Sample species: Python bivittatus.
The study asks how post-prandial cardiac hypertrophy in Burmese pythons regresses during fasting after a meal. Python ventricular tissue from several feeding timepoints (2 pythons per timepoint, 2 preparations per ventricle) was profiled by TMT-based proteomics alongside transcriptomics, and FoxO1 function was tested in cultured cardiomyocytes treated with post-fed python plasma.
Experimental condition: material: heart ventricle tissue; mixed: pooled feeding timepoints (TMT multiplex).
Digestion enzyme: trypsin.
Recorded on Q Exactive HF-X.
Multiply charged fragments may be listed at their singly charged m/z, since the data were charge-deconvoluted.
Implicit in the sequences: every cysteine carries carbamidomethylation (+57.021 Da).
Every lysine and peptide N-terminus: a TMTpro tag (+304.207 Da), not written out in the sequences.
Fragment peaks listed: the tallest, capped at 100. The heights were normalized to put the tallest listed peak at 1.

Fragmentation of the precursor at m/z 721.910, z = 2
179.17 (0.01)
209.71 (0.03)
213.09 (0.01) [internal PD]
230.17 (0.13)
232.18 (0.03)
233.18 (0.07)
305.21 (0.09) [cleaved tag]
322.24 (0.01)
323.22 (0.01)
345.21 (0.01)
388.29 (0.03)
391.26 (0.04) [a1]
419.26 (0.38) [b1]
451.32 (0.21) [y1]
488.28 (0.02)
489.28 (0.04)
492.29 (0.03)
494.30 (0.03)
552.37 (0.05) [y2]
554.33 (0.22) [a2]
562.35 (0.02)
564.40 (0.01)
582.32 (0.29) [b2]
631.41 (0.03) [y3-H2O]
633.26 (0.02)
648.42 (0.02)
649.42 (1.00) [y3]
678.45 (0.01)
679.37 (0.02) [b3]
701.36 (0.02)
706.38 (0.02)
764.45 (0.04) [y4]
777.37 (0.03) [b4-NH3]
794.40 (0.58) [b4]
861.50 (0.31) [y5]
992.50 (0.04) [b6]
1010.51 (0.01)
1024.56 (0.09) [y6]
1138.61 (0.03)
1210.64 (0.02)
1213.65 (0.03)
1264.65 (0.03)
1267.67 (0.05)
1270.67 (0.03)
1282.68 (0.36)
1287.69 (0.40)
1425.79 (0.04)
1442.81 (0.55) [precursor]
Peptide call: NYPDPTK
Estimated confidence: 99%
Next best: none in contention
Elemental formula: C53[13C]14H105N11[15N]4O19
Explained intensity: 71%
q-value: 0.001
Protein match: Isoleucine--tRNA ligase, cytoplasmic (IARS, A0A9F3QTX6)
Residues: 473-479
Precursor neutral mass: 1441.805 Da